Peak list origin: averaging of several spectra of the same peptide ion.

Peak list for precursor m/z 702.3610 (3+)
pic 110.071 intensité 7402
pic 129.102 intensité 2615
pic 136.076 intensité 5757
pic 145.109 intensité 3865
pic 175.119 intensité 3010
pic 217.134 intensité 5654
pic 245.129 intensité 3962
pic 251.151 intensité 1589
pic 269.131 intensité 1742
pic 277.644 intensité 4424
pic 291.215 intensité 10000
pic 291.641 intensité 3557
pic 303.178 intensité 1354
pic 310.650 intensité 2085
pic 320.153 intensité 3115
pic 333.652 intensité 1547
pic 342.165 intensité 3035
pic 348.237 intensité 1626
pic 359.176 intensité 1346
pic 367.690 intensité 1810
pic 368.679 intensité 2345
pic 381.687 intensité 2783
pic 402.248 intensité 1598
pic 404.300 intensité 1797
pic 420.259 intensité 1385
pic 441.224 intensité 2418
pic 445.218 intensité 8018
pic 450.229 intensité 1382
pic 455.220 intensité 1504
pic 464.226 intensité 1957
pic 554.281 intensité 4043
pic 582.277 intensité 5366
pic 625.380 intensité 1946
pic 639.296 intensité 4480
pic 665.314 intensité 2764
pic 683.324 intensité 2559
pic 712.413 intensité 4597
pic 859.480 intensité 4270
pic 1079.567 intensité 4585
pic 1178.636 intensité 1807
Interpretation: (+144.10)-GENHTPFVGYFSSHLLR (prob. 99%)
PTMs: an iTRAQ 4-plex tag on the N-terminus
Calculated mass: 2104.0612 Da
Matched intensity: 66%
Stretches of unproven order: G1-N3, P6-F7, G9-Y10, S13-L16
Interpreted peaks: 110.071 = immonium H, 136.076 = immonium Y, 145.109 = cleaved tag, 175.119 = y1+, 217.134 = int. PF-CO, 245.129 = int. PF, 251.151 = int. HL, 291.641 = b4++, 303.178 = a2+, 333.652 = b5-NH3++, 342.165 = b5++, 381.687 = b6-H2O++, 445.218 = b3+, 455.220 = b7-H2O++, 464.226 = b7++, 554.281 = a4+, 582.277 = b4+, 625.380 = y5+, 665.314 = b5-H2O+, 683.324 = b5+, 712.413 = y6+, 859.480 = y7+, 1079.567 = y9+, 1178.636 = y10+

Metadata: In terms of species, the sample is from Plasmodium falciparum. The experiment used HCD for fragmentation.